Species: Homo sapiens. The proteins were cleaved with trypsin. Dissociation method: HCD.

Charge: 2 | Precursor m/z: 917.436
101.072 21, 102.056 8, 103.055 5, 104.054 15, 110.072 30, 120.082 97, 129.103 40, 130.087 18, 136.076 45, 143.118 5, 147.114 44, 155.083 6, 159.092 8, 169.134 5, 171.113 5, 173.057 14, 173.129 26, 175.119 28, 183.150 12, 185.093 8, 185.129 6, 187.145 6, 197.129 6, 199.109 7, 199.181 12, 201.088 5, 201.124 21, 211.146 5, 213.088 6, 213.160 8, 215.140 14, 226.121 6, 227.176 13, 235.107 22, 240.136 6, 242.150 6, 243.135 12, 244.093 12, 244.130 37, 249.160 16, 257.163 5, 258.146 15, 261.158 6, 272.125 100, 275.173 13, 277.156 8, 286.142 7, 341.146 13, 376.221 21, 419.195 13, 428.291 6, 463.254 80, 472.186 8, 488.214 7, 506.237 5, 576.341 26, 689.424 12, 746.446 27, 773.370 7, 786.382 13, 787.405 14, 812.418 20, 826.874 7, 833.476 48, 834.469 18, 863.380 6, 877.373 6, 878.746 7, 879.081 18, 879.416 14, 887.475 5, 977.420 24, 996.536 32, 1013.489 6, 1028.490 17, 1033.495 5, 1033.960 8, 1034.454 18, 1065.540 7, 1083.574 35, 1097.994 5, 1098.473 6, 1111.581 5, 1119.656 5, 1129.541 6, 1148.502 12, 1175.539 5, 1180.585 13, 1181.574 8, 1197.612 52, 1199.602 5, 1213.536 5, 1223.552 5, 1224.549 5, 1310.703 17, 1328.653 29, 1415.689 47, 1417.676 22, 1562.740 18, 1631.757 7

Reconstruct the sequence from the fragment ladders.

With m/z 917.436 and charge 2+, the precursor has a neutral mass of 1832.857 Da.

For the y series, read from the C-terminus and start from water plus a proton (19.018):
y1 147.114: +128.096 = K
y2 275.173: +128.059 = Q
y3 376.221: +101.048 = T
y4 463.254: +87.033 = S
y5 576.341: +113.087 = L/I
y6 689.424: +113.083 = L/I
y7 746.446: +57.022 = G
y8 833.476: +87.030 = S
y9 996.536: +163.060 = Y
y10 1083.574: +87.038 = S
y11 1197.612: +114.038 = N
y12 1328.653: +131.041 = M
y13 1415.689: +87.036 = S
What is left from the last y ion to MH+: 418.18 = a gap of unknown composition

Reading from the N-terminal end, the b series starts at a proton (1.007):
b2 173.057: +172.050 = a gap that fits D + G (order open)
b3 272.125: +99.068 = V
b4 419.195: +147.070 = F

These singly charged ions give only part of the sequence: <gap 172.050>VFSMNSYSGLLSTQK. Mass does not tell L from I, so L stands for either.

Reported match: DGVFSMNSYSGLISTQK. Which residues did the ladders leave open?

The gap of 172.050 is DG, calculated 172.048.
Calculated mass 1832.861 Da; observed 1832.857 Da.

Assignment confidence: probable
Explained peaks:
b3	272.13
immonium F	120.08
y4	463.25
y11	1197.61
y8	833.48
y13	1415.69
immonium Y	136.08
y1	147.11
y1-H2O	129.10
a3	244.13
y10	1083.57
y9	996.54
y12	1328.65
y7	746.45
y5	576.34
internal IS-CO	173.13
internal FS	235.11
internal IS	201.12
immonium Q	101.07
y3	376.22
y1-NH3	130.09
y2-NH3	258.15
immonium M	104.05
b2	173.06
b4	419.20
y2	275.17
internal LI	227.18
y11-NH3	1180.59
internal LI-CO	199.18
y6	689.42
b5-H2O	488.21
y14-NH3^2	773.37
internal GL-CO	143.12
y2-H2O	257.16
internal GL	171.11